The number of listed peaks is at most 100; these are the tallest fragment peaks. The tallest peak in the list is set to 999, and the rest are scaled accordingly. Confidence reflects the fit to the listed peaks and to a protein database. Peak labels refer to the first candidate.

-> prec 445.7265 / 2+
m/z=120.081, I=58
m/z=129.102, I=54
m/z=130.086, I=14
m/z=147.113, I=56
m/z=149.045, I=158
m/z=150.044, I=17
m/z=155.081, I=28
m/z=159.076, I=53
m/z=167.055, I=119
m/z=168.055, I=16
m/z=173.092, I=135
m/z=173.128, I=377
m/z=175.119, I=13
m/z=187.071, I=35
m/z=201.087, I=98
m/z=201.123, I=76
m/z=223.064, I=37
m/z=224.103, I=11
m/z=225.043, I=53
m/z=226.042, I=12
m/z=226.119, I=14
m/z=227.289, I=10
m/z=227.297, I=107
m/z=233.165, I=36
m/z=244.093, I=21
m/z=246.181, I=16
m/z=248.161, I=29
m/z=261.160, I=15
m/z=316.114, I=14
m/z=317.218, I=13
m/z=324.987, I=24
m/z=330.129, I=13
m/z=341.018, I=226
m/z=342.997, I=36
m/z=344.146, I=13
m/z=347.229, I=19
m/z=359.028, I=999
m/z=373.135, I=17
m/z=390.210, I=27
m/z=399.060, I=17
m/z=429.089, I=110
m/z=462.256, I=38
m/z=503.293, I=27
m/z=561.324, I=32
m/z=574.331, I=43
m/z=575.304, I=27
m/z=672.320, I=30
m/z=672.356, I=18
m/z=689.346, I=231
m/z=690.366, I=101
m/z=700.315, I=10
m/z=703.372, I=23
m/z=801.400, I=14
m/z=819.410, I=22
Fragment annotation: y1-H2O 129.102, y1-NH3 130.086, y1 147.113, a2 173.092, b2 201.087, y2 248.161, b3 330.129, y3 347.229, y4 462.256, y5 561.324, y6-H2O 672.356, y6 690.366, y7-H2O 801.400, y7 819.410
Proposed sequence: AEEVDVTK [99%]
Modifications: none
Backbone bonds with an ion: 7 of 7
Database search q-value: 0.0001
Species: Homo sapiens
Observed mass: 889.438 Da

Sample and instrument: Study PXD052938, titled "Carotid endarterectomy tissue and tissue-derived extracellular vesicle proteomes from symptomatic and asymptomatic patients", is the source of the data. Species sampled: Homo sapiens. Proteins were cut into peptides with trypsin. MS instrument: Orbitrap Exploris 480 | fragmentation: HCD.